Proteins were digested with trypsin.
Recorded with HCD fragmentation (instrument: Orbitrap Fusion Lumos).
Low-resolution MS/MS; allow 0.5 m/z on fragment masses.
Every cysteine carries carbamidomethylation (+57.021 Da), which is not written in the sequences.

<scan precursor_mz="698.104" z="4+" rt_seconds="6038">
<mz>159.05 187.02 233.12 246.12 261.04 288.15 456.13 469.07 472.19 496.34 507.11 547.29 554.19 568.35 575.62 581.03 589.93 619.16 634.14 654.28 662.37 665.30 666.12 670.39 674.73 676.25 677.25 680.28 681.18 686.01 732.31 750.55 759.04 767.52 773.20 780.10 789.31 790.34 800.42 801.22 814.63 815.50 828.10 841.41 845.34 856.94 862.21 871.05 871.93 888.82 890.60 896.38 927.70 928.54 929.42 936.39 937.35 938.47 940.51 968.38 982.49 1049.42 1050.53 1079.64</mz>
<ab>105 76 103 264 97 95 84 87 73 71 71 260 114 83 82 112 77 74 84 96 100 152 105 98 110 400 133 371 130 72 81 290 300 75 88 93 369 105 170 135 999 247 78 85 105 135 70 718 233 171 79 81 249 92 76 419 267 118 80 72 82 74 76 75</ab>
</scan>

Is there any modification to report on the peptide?
No modifications to list.

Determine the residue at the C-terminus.
Arginine, written R.

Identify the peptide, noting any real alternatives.
* YDIMHLRPMGDLGQLLFLEWDAR - secure

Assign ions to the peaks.
- b14++, 814.63
- b15++, 871.05
- y7, 936.39
- y5, 676.25
- y6, 789.31
- b13++, 750.55
- y7 isotope, 937.35
- y2, 246.12
- y4, 547.29
- b16++, 927.70
- b11++ or y11-H2O++, 665.30
- y5 isotope, 677.25
- y11++, 674.73
- Imm-W, 159.05
- y6 isotope, 790.34
- b2-H2O, 261.04
- b6, 773.20
- y8, 1049.42

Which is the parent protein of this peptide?
NADH dehydrogenase [ubiquinone] 1 alpha subcomplex subunit 9, mitochondrial (NDUFA9, Q16795), residues 89 to 111.

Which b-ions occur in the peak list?
b6, b13, b14, b15 and b16.